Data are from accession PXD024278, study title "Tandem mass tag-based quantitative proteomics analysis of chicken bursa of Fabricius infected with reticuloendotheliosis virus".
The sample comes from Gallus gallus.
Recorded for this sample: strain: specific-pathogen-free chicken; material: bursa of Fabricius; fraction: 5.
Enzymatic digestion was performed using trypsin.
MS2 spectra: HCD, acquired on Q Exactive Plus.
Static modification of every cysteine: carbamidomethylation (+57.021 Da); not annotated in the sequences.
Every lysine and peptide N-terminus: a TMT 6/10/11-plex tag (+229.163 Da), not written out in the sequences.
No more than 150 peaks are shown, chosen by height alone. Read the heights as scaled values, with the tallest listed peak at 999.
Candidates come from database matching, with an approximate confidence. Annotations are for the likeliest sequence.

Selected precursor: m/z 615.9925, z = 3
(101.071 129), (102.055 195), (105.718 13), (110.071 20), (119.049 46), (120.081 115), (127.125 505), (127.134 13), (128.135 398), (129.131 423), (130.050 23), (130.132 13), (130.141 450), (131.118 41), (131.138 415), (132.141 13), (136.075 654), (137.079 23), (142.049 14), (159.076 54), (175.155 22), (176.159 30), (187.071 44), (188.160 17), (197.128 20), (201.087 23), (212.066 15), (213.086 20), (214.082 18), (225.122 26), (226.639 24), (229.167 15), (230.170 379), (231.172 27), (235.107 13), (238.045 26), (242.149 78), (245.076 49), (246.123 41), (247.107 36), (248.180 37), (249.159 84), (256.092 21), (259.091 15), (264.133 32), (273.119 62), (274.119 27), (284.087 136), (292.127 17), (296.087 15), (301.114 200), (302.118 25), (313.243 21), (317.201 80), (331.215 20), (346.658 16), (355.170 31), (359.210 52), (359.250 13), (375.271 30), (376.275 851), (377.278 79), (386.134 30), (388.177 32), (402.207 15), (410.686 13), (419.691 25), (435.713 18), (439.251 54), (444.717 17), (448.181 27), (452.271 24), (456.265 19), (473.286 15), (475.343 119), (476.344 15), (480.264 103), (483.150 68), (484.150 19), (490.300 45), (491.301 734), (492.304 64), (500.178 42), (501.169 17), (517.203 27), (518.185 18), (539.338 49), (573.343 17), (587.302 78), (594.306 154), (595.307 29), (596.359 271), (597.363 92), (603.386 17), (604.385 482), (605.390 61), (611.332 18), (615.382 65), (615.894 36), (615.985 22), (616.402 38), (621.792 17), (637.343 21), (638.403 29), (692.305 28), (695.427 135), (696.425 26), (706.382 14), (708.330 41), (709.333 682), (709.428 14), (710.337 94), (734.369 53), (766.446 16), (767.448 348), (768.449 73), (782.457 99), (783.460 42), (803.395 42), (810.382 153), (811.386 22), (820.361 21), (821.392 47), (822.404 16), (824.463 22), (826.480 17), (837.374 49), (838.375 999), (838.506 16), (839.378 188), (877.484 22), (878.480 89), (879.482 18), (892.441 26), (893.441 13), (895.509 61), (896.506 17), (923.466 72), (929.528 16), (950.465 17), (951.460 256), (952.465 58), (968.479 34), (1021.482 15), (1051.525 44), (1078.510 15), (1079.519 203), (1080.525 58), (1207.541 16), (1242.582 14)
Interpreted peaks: y1 376.275, y2 491.301, y3 604.385, y4 767.448, y5 895.509, b1 317.201, b2 480.264, b3 594.306, b4 709.333, b5 838.375, b6 951.460, b7 1079.519, b8 1242.582, y1-NH3 359.250, y2-H2O 473.286, y5-NH3 878.480, y5-H2O++ 439.251, b4-NH3 692.305, b5-H2O 820.361, a2 452.271, a5 810.382, a6 923.466, a7 1051.525, int(LQ) 242.149, int(DE) 245.076, int(QY-CO) 264.133, int(QY) 292.127, immonium Q 101.071, immonium E 102.055, immonium Y 136.075, intact tag 230.170, reporter ion 127.125, reporter ion 127.134, reporter ion 128.135, reporter ion 129.131, reporter ion 130.132, reporter ion 130.141, reporter ion 131.138, reporter ion isotope 132.141, immonium Y isotope 137.079, intact tag isotope 231.172, y1 isotope 377.278, y2 isotope 492.304, b3 isotope 595.307, y3 isotope 605.390, b4 isotope 710.337, y4 isotope 768.449, a5 isotope 811.386, b5 isotope 839.378, y5-NH3 isotope 879.482, y5 isotope 896.506, b6 isotope 952.465, b7 isotope 1080.525
Best hit: SYNDELQYLDK
Conf.: 99%
PTMs: only the fixed ones | Molecular formula: C77[13C]8H130N16[15N]2O27 | Monoisotopic mass: 1844.9562 Da | Mass error: -0.3 ppm | Intensity explained: 73% | Cleavages seen: 10 of 10 | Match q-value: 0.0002 | Protein: RNA-splicing ligase RtcB homolog (RTCB, F1NYI3) | Taxon: Gallus gallus | Measured neutral mass: 1844.956 Da | Order taken from the database: none